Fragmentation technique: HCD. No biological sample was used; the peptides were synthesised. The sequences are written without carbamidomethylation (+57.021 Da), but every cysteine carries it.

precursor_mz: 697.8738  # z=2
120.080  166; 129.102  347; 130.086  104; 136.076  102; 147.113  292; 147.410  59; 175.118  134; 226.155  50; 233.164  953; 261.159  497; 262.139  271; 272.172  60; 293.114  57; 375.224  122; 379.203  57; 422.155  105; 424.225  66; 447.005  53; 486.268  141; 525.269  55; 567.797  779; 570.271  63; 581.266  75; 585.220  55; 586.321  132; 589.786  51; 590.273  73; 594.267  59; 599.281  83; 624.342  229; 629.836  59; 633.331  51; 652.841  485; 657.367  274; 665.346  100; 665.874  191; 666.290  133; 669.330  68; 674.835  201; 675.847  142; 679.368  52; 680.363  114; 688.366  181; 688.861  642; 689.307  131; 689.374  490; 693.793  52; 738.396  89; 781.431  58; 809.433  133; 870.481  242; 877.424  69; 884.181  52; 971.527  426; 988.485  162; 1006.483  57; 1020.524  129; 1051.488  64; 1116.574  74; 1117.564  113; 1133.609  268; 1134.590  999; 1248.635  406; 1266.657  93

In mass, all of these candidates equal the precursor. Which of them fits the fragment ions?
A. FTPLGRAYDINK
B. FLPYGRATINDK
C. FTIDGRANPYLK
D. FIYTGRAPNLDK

FIYTGRAPNLDK, option D. Matched b and y ion counts: 6 for A, 8 for B, 3 for C and 18 for D.

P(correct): 99%
Interpreted peaks:
120.08: imm F
129.10: y1-H2O
130.09: y1-NH3
136.08: imm Y
147.11: y1
233.16: a2
261.16: b2
262.14: y2
375.22: y3
424.23: b3
486.27: y9++
525.27: b4
567.80: y10++
586.32: y5
624.34: y11++
688.86: prec-H2O++
738.40: b6
781.43: a7
809.43: b7
870.48: y8
971.53: y9
1020.52: b9
1116.57: b10-NH3
1117.56: y10-NH3
1133.61: b10
1134.59: y10
1248.64: b11